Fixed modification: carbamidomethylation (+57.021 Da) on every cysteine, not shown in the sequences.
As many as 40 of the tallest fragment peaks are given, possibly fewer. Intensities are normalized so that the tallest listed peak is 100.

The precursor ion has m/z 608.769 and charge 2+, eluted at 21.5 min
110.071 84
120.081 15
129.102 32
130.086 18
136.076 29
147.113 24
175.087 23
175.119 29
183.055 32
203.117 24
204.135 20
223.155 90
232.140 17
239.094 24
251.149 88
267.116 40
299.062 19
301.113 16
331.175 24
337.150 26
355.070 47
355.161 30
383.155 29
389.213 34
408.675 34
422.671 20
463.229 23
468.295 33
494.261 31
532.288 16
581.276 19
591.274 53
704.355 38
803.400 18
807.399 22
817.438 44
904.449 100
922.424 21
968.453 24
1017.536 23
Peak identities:
  147.113 y1
  463.229 y4
  807.399 y8
  922.424 y9
  129.102 y1-H2O
  130.086 y1-NH3
  331.175 y2-H2O
  267.116 a2
  120.081 imm(F)
Top candidate: M[Oxidation]FDGSSIGGW[Oxidation]K
Confidence: low, 40%
Alternative assignments: anything else, low, 60%

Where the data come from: Digestion enzyme: trypsin. Run on Q Exactive, fragmented with HCD.